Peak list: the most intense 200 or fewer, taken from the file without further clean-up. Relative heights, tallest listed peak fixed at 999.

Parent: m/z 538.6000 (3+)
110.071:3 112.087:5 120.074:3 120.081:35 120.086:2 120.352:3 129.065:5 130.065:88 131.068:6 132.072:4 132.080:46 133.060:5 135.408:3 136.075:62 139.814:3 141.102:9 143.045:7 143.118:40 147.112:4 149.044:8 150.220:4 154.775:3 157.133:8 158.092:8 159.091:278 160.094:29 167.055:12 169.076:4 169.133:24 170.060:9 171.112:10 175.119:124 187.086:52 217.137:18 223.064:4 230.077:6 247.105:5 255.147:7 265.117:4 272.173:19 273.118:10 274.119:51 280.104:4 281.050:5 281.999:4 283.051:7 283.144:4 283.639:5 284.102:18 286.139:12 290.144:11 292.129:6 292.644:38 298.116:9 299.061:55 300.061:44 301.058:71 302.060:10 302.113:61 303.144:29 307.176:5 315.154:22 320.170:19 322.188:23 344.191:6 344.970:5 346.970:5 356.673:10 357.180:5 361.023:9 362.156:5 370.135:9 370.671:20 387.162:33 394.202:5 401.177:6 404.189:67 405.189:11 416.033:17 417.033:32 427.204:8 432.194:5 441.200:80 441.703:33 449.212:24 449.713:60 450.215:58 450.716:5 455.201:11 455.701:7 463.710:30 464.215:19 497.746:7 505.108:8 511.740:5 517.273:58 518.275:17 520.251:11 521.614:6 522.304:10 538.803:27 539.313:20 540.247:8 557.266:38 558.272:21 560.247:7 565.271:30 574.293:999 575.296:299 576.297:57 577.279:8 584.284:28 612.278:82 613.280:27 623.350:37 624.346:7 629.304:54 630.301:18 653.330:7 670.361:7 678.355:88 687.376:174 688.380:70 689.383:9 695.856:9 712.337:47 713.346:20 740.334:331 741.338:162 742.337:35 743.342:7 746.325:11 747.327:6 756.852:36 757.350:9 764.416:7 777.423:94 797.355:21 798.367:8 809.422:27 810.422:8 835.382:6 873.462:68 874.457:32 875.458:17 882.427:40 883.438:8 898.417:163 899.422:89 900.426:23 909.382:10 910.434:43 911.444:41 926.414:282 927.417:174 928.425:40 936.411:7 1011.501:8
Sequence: YREYQWIGLNDR as its M+1 isotope
Confidence: probable
Modifications: none
Chemical formula: C73H105N21O21
Monoisotopic mass: 1611.7794 Da
Matched intensity: 68%
Cleavages seen: 10 of 11
Protein: Brevican core protein (BCAN, Q96GW7)
Protein positions: 739-750
Measured neutral mass: 1612.778 Da (M+1 peak)
Residues whose order the peaks leave open: Y1-R2
Fragment assignments:
574.29  y5
740.33  b5
575.30  y5 M+1
926.41  b6
159.09  W immonium
687.38  y6
927.42  b6 M+1
898.42  a6
741.34  b5 M+1
175.12  y1
899.42  a6 M+1
612.28  b4
688.38  y6 M+1
873.46  y7
404.19  y3
136.08  Y immonium
517.27  y4
576.30  y5 M+2
712.34  a5
143.12  int IG-CO
928.43  b6 M+2
557.27  y5-NH3
742.34  b5 M+2
387.16  y3-NH3
463.71  b6^2+
303.14  b2-NH3
160.09  W immonium M+1
584.28  a4
613.28  b4 M+1
449.21  b3
900.43  a6 M+2
558.27  y5-NH3 M+1
370.67  b5^2+
713.35  a5 M+1
464.22  b6^2+ M+1
320.17  b2
518.28  y4 M+1
290.14  y2
455.20  b6-NH3^2+
405.19  y3 M+1
520.25  b7^2+
273.12  y2-NH3
909.38  b6-NH3
171.11  int IG
689.38  y6 M+2
158.09  y1-NH3
540.25  b8-NH3^2+
743.34  b5 M+3
455.70  b6-NH3^2+ M+1
344.19  y6^2+
230.08  int ND
292.13  int YQ
511.74  b7-NH3^2+
362.16  b5-NH3^2+
112.09  R-NH3 immonium

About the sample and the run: Sample: Homo sapiens. Protein digestion was performed with trypsin. Fragmentation: HCD.